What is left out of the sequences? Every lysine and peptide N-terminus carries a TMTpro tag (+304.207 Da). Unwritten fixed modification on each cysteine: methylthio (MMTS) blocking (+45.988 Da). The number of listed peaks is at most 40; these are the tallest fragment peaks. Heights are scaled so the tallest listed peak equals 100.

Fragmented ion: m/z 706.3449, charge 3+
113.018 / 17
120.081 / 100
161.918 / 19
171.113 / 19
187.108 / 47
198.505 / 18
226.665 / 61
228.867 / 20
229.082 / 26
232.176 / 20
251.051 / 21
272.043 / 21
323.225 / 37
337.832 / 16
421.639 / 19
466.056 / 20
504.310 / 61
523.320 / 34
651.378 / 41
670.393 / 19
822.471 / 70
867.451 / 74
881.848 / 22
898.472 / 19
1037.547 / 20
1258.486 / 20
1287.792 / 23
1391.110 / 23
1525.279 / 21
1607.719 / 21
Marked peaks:
b2 +QA	504.310
b3 +F	651.378
b5 +TD	867.451
b7 +VA	1037.547
Imm-F	120.081
Candidate peptides:
  QAFTDVATGSLGQGLGAAC	60%

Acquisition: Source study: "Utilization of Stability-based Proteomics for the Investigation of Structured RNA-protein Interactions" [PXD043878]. Taxon: Homo sapiens. Proteolytic enzyme: trypsin. Fragmentation was carried out by HCD, with Orbitrap Exploris 480 as the instrument.